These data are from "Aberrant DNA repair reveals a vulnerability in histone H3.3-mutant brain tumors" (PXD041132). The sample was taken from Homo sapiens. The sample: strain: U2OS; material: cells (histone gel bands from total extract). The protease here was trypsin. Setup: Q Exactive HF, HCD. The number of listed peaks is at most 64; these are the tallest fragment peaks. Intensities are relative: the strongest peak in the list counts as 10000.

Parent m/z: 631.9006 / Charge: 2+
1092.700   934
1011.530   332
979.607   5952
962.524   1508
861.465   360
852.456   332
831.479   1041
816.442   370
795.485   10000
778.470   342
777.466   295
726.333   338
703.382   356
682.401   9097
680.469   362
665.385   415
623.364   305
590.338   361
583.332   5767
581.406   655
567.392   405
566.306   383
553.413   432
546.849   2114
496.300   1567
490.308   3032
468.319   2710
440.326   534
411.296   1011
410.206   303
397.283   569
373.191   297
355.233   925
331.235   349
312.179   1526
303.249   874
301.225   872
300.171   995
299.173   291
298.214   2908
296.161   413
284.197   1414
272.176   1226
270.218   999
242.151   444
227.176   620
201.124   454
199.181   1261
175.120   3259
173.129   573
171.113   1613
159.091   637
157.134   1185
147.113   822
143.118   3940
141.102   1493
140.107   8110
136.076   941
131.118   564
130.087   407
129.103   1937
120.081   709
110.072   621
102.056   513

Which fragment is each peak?
795.485 y6
682.401 y5
979.607 y7
583.332 y4
143.118 a2
175.120 y1
490.308 y7 2+
298.214 internal IK[+56.0262]
468.319 b4
546.849 y8 2+
171.113 b2
496.300 y3
312.179 y2
284.197 b3
199.181 internal LI-CO
411.296 internal LIK[+56.0262]
270.218 internal IK[+56.0262]-CO
1092.700 y8
581.406 b5
110.072 Imm-H
227.176 internal LI
397.283 internal K[+56.0262]LV
440.326 a4
566.306 y4-NH3
680.469 b6

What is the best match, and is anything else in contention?
GLIK[+56.0262]LVSK[+56.0262]HR
Posterior probability: 90%

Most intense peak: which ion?
The peak at m/z 795.485 belongs to y6, i.e. the last 6 residues (LVSKHR), charge 1+.

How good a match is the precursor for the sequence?
A theoretical m/z of 631.9008 puts the error at -0.3 ppm.

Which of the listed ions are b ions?
b2, b3, b4, b5 and b6.